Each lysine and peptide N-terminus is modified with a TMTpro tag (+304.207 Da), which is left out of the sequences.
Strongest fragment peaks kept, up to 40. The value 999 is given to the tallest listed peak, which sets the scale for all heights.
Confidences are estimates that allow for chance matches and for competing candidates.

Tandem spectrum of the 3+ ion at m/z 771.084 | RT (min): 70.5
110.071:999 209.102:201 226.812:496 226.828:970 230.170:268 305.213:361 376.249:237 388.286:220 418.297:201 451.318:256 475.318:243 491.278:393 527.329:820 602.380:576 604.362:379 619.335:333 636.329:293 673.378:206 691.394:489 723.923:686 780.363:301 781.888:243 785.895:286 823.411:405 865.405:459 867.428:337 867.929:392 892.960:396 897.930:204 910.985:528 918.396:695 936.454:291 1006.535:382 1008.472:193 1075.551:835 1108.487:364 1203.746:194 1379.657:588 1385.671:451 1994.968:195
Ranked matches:
#1 ADGAMDAGN(deam)MLKPALAR, very likely
PTMs: deamidation on N9
Chemical formula: C86[13C]14H169N23[15N]4O30S2
Theoretical neutral mass: 2310.2321 Da
Cleavages seen: 6 of 16
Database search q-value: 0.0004
Order not shown by the fragments: G3-A4, M5-D6, A7-N9, M10-K12, P13-R17
Assigned peaks: 527.329 (y5); 1203.746 (y8); 602.380 (y8++); 723.923 (y11++); 910.985 (y15++); 376.249 (b1); 491.278 (b2); 619.335 (b4); 865.405 (b6); 1108.487 (b9); 892.960 (b12++); 305.213 (whole tag)

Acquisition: The digest was prepared with trypsin. Instrument used: Orbitrap Fusion Lumos.